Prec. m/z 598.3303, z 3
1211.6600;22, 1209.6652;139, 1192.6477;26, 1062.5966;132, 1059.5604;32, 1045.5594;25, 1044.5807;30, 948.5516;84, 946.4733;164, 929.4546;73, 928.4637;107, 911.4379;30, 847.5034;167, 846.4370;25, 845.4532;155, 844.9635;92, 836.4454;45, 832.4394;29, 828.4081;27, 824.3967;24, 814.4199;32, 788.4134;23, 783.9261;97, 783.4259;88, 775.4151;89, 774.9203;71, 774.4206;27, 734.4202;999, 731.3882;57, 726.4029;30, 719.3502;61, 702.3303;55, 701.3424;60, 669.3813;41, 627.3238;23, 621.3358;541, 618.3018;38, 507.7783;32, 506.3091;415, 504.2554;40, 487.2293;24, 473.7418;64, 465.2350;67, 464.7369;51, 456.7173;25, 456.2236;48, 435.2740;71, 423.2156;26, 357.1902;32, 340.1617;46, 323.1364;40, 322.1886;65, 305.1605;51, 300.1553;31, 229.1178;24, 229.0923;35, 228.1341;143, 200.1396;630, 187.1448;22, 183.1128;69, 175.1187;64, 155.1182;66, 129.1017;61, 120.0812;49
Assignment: NINNKFNTILDAIFR - 99%
Molecular formula: C81H129N23O23
Monoisotopic mass: 1791.9632 Da
Precursor error: +3.3 ppm
Bond coverage: 13 of 14
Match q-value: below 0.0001
Protein: Chromosome segregation protein (Celly_2408, F0RHF9)
Protein positions: 557-571
Protein's organism: Cellulophaga lytica
Observed mass: 1791.969 Da
Order not fixed by the main ion series: N1-I2
Peaks accounted for: 734.4202 = y6+ | 200.1396 = a2+ | 621.3358 = y5+ | 506.3091 = y4+ | 847.5034 = y7+ | 946.4733 = b8+ | 228.1341 = b2+ | 1209.6652 = y10+ | 1062.5966 = y9+ | 928.4637 = b8-H2O+ | 783.9261 = y13++ isotope | 775.4151 = y13-NH3++ isotope | 783.4259 = y13++ | 948.5516 = y8+ | 929.4546 = b8-NH3+ | 435.2740 = y3+ | 774.9203 = y13-NH3++ | 322.1886 = y2+ | 473.7418 = b8++ | 175.1187 = y1+ | 731.3882 = b6+ | 305.1605 = y2-NH3+ | 464.7369 = b8-H2O++ | 120.0812 = imm. F | 456.2236 = b4+ | 669.3813 = y11++ | 504.2554 = internal NNKF | 229.0923 = internal NN | 1059.5604 = b9+ | 357.1902 = b6-H2O++ | 300.1553 = internal LDA | 726.4029 = y12++ | 1044.5807 = y9-H2O+ | 774.4206 = y13-H2O++ | 828.4081 = b7-NH3+ | 423.2156 = b7++ | 1192.6477 = y10-NH3+ | 1045.5594 = y9-NH3+ | 229.1178 = internal LD

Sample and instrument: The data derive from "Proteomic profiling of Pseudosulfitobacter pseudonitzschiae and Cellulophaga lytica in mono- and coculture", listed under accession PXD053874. Organisms in this study: Cellulophaga lytica and Pseudosulfitobacter pseudonitzschiae. Sample conditions: material: cells from agar colonies; medium: RMAR agar (1.2% agar). Digestion protease: trypsin. Instrument: Orbitrap Exploris 480; fragmentation: HCD.